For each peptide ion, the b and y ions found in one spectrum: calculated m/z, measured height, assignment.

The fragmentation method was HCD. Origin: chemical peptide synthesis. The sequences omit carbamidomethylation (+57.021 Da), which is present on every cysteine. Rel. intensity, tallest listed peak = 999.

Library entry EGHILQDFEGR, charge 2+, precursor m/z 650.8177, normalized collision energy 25
mz[175.12]=50 "y1"
mz[232.14]=200 "y2"
mz[324.13]=575 "b3"
mz[437.21]=425 "b4"
mz[508.25]=200 "y4"
mz[550.30]=325 "b5"
mz[557.79]=749 "y9 2+"
mz[586.30]=175 "y10 2+"
mz[623.28]=225 "y5"
mz[751.34]=500 "y6"
mz[793.38]=125 "b7"
mz[864.42]=999 "y7"
mz[977.51]=400 "y8"
mz[1069.49]=125 "b9"

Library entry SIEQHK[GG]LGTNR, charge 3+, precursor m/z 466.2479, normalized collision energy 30
mz[175.12]=40 "y1"
mz[201.12]=230 "b2"
mz[289.16]=40 "y2"
mz[330.17]=30 "b3"
mz[390.21]=60 "y3"
mz[401.73]=40 "y6 2+"
mz[447.23]=519 "y4"
mz[470.26]=440 "y7 2+"
mz[534.29]=70 "y8 2+"
mz[560.32]=380 "y5"
mz[595.28]=20 "b5"
mz[598.81]=999 "y9 2+"
mz[655.35]=90 "y10 2+"
mz[802.45]=190 "y6"
mz[939.51]=140 "y7"

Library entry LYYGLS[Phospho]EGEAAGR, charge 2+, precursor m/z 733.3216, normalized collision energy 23
mz[175.12]=40 "y1"
mz[232.14]=130 "y2"
mz[277.15]=460 "b2"
mz[303.18]=80 "y3"
mz[374.21]=100 "y4"
mz[440.22]=120 "b3"
mz[497.24]=100 "b4"
mz[560.28]=180 "y6"
mz[595.25]=999 "y11 2+"
mz[610.32]=90 "b5"
mz[676.78]=250 "y12 2+"
mz[689.32]=130 "y7"
mz[856.32]=300 "y8"
mz[969.40]=50 "y9"
mz[1026.43]=400 "y10"
mz[1189.49]=330 "y11"

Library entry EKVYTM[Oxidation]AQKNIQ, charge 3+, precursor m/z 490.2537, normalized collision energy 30
mz[147.08]=999 "y1"
mz[258.14]=70 "b2"
mz[260.16]=100 "y2"
mz[311.17]=20 "b5 2+"
mz[315.68]=20 "y5 2+"
mz[351.20]=10 "y6 2+"
mz[357.21]=160 "b3"
mz[374.20]=30 "y3"
mz[475.24]=40 "y8 2+"
mz[502.30]=180 "y4"
mz[520.28]=70 "b4"
mz[548.28]=30 "b9 2+"
mz[605.30]=290 "b10 2+"
mz[606.31]=80 "y10 2+"
mz[621.32]=90 "b5"
mz[630.36]=180 "y5"
mz[661.84]=90 "b11 2+"
mz[670.36]=50 "y11 2+"
mz[701.39]=210 "y6"
mz[768.36]=70 "b6"
mz[839.40]=40 "b7"
mz[967.46]=70 "b8"
mz[1095.55]=20 "b9"

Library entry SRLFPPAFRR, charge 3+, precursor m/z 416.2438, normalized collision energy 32
mz[175.12]=999 "y1"
mz[239.65]=50 "y3 2+"
mz[244.14]=160 "b2"
mz[301.18]=80 "b5 2+"
mz[323.69]=120 "y5 2+"
mz[357.22]=240 "b3"
mz[372.22]=360 "y6 2+"
mz[385.22]=50 "b7 2+"
mz[445.75]=190 "y7 2+"
mz[478.29]=90 "y3"
mz[502.30]=180 "y8 2+"
mz[504.29]=989 "b4"
mz[536.81]=70 "b9 2+"
mz[549.33]=180 "y4"
mz[646.38]=270 "y5"
mz[743.43]=70 "y6"

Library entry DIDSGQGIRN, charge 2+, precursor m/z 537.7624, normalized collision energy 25
mz[133.06]=140 "y1"
mz[229.12]=320 "b2"
mz[289.16]=170 "y2"
mz[344.15]=160 "b3"
mz[366.19]=10 "y7 2+"
mz[402.25]=30 "y3"
mz[423.71]=70 "y8 2+"
mz[431.18]=60 "b4"
mz[459.27]=230 "y4"
mz[471.74]=30 "b9 2+"
mz[480.25]=20 "y9 2+"
mz[488.20]=20 "b5"
mz[587.33]=90 "y5"
mz[616.26]=30 "b6"
mz[644.35]=220 "y6"
mz[673.28]=40 "b7"
mz[731.38]=340 "y7"
mz[786.36]=30 "b8"
mz[846.41]=999 "y8"
mz[942.46]=140 "b9"

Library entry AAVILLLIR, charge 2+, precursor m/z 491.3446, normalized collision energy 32
mz[143.08]=180 "b2"
mz[175.12]=110 "y1"
mz[242.15]=420 "b3"
mz[288.20]=100 "y2"
mz[355.23]=120 "b4"
mz[370.77]=10 "y6 2+"
mz[401.29]=190 "y3"
mz[468.32]=40 "b5"
mz[514.37]=460 "y4"
mz[581.40]=20 "b6"
mz[627.46]=999 "y5"
mz[740.54]=759 "y6"
mz[839.61]=230 "y7"
mz[910.64]=30 "y8"

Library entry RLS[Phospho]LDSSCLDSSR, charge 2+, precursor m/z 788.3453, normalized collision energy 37
mz[175.12]=440 "y1"
mz[262.15]=250 "y2"
mz[270.19]=280 "b2"
mz[349.18]=999 "y3"
mz[464.21]=100 "y4"
mz[577.29]=60 "y5"
mz[824.36]=110 "y7"
mz[911.39]=649 "y8"
mz[1026.42]=120 "y9"
mz[1112.48]=220 "b9"
mz[1139.50]=190 "y10"